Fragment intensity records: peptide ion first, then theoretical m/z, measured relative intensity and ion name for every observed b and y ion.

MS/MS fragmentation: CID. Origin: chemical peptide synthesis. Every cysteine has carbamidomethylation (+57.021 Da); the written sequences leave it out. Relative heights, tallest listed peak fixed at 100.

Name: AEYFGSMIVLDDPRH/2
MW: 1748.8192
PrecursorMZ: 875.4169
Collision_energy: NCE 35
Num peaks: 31
312.1779 1 y2
364.1503 5 b3
409.2306 100 y3
426.2221 1 y7++
511.2187 2 b4
524.2576 13 y4
548.2844 1 y9++
568.2402 3 b5
591.8004 1 y10++
620.3112 4 y11++
639.2845 17 y5
655.2722 3 b6
693.8453 9 y12++
752.3686 49 y6
775.3770 18 y13++
786.3127 11 b7
839.8983 3 y14++
851.4370 56 y7
899.3968 18 b8
964.5211 36 y8
998.4652 24 b9
1095.5615 15 y9
1111.5492 13 b10
1182.5936 11 y10
1226.5762 13 b11
1239.6150 22 y11
1341.6031 17 b12
1386.6835 6 y12
1438.6559 1 b13
1549.7468 1 y13
1594.7570 9 b14

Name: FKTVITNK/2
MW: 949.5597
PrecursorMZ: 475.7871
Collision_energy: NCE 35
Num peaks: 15
147.1128 1 y1
261.1557 3 y2
276.1707 38 b2
345.7129 1 b6++
362.2034 9 y3
377.2183 6 b3
402.2529 9 y7++
402.7343 1 b7++
475.2875 1 y4
574.3559 17 y5
589.3708 6 b5
675.4036 100 y6
690.4185 2 b6
803.4985 1 y7
804.4614 2 b7

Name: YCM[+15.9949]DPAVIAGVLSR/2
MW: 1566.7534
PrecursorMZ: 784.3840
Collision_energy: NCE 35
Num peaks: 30
262.1510 5 y2
324.1013 21 b2
358.2267 1 y7++
375.2350 27 y3
443.2794 1 y9++
471.1367 8 b3
474.3035 5 y4
491.8058 1 y10++
531.3250 32 y5
549.3193 1 y11++
586.1636 52 b4
602.3621 66 y6
622.8370 3 y12++
683.2164 3 b5
702.8524 16 y13++
715.4461 84 y7
754.2535 12 b6
814.5145 15 y8
853.3219 52 b7
885.5516 6 y9
966.4059 41 b8
982.6044 100 y10
1037.4431 21 b9
1094.4645 5 b10
1097.6313 35 y11
1193.5330 32 b11
1244.6667 42 y12
1306.6171 9 b12
1393.6490 3 b13
1404.6974 1 y13

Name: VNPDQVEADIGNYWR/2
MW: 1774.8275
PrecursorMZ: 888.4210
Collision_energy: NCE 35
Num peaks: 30
311.1714 1 b3
361.1983 2 y2
426.1983 1 b4
524.2616 3 y3
554.2569 2 b5
562.2620 1 y9++
638.3045 3 y4
653.3253 5 b6
675.8255 1 y11++
695.3260 15 y5
733.3389 1 y12++
781.8654 100 y13++
782.3679 100 b7
808.4100 7 y6
838.8868 3 y14++
853.4050 3 b8
923.4370 7 y7
968.4319 4 b9
994.4741 7 y8
1081.5160 6 b10
1123.5167 14 y9
1138.5375 2 b11
1222.5851 6 y10
1252.5804 2 b12
1350.6437 2 y11
1415.6438 2 b13
1465.6707 1 y12
1562.7234 3 y13
1601.7230 1 b14
1676.7664 1 y14

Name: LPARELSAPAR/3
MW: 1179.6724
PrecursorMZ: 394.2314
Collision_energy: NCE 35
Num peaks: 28
172.1080 4 y3++
175.1190 1 y1
207.6266 1 y4++
211.1441 3 b2
219.6448 1 b4++
246.1561 1 y2
251.1426 1 y5++
282.1812 1 b3
284.1661 2 b5++
307.6847 1 y6++
340.7081 6 b6++
343.2088 14 y3
372.2060 1 y7++
384.2242 3 b7++
414.2459 4 y4
419.7427 3 b8++
438.2823 1 b4
450.2565 1 y8++
468.2691 1 b9++
485.7751 35 y9++
501.2780 9 y5
534.3015 100 y10++
567.3250 1 b5
614.3621 1 y6
680.4090 1 b6
743.4046 1 y7
767.4410 1 b7
838.4781 1 b8

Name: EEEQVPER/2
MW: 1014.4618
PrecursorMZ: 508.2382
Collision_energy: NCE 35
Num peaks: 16
175.1190 2 y1
259.0925 1 b2
304.1616 1 y2
314.6743 1 y5++
379.1956 1 y6++
388.1351 1 b3
401.2143 100 y3
443.7169 1 y7++
500.2827 16 y4
516.1936 1 b4
615.2620 8 b5
628.3413 3 y5
712.3148 1 b6
757.3839 4 y6
841.3574 1 b7
886.4265 1 y7

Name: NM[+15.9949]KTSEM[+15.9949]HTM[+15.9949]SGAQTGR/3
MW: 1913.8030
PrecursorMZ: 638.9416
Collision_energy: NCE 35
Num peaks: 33
232.1404 6 y2
246.1178 2 b4++
262.0856 30 b2
333.1881 6 y3
354.1551 1 b6++
390.1806 5 b3
412.1900 3 y8++
427.6728 5 b7++
461.2467 15 y4
462.7138 18 y9++
491.2282 16 b4
496.2022 10 b8++
531.2433 17 y10++
532.2838 9 y5
546.7261 24 b9++
578.2603 5 b5
589.3052 9 y6
604.7610 38 y11++
620.2438 16 b10++
676.3373 21 y7
692.2705 8 b12++
707.3029 28 b6
712.7983 31 y13++
727.7891 4 b13++
763.3221 100 y14++
791.8184 5 b14++
823.3727 10 y8
827.3696 67 y15++
854.3383 9 b7
924.4203 10 y9
991.3972 3 b8
1061.4792 1 y10
1337.5573 1 y12

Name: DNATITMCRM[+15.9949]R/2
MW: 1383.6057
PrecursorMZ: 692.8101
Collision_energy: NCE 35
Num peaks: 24
230.0771 2 b2
301.1143 2 b3
322.1544 1 y2
385.1669 1 y5++
402.1619 2 b4
435.6908 1 y6++
478.2555 1 y3
492.2328 1 y7++
515.2460 1 b5
532.2366 1 b9++
542.7567 1 y8++
578.2752 3 y9++
616.2937 2 b6
635.2967 100 y10++
638.2861 1 y4
747.3342 1 b7
769.3266 1 y5
870.3743 1 y6
907.3648 1 b8
983.4583 1 y7
1063.4659 3 b9
1084.5060 1 y8
1155.5431 1 y9
1210.5013 3 b10

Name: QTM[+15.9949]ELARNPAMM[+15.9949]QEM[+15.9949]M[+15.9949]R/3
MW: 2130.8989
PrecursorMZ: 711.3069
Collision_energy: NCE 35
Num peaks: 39
230.1135 3 b2
235.0985 1 y3++
322.1544 3 y2
363.6491 2 y5++
377.1489 2 b3
437.1668 10 y6++
469.1898 9 y3
480.7320 4 b8++
502.6870 30 y7++
506.1915 4 b4
529.2584 3 b9++
538.2056 2 y8++
564.7770 10 b10++
586.7320 54 y9++
598.2324 13 y4
619.2756 9 b5
630.2972 8 b11++
643.7534 27 y10++
690.3127 100 b6
721.8040 66 y11++
726.2909 14 y5
757.3226 91 y12++
767.8442 8 b13++
813.8646 48 y13++
832.3655 13 b14++
846.4138 7 b7
873.3263 23 y6
878.3859 49 y14++
951.9036 62 y15++
960.4567 7 b8
979.4009 4 b16++
1002.4274 6 y16++
1004.3668 47 y7
1075.4039 5 y8
1128.5466 3 b10
1172.4567 5 y9
1259.5872 1 b11
1286.4996 3 y10
1406.6226 1 b12

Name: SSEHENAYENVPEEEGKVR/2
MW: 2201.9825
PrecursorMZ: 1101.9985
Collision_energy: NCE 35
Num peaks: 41
402.2823 1 y3
441.1729 3 b4
459.3038 7 y4
524.2043 1 b9++
570.2155 9 b5
581.2258 1 b10++
588.3464 6 y5
679.2864 1 b12++
684.2584 5 b6
717.3890 8 y6
743.8077 1 b13++
755.2955 13 b7
817.3945 1 y14++
846.4316 2 y7
872.8503 1 b15++
881.9158 2 y15++
901.3610 3 b16++
918.3588 11 b8
943.4843 100 y8
950.4452 15 y16++
965.4085 1 b17++
1014.9427 1 b18++
1014.9665 1 y17++
1042.5527 13 y9
1047.4014 11 b9
1058.4825 2 y18++
1156.5957 17 y10
1161.4443 11 b10
1260.5127 50 b11
1285.6383 17 y11
1357.5656 1 b12
1448.7015 16 y12
1486.6080 2 b13
1519.7388 8 y13
1615.6506 3 b14
1633.7816 10 y14
1744.6932 4 b15
1762.8242 3 y15
1801.7147 1 b16
1899.8832 1 y16
1929.8097 1 b17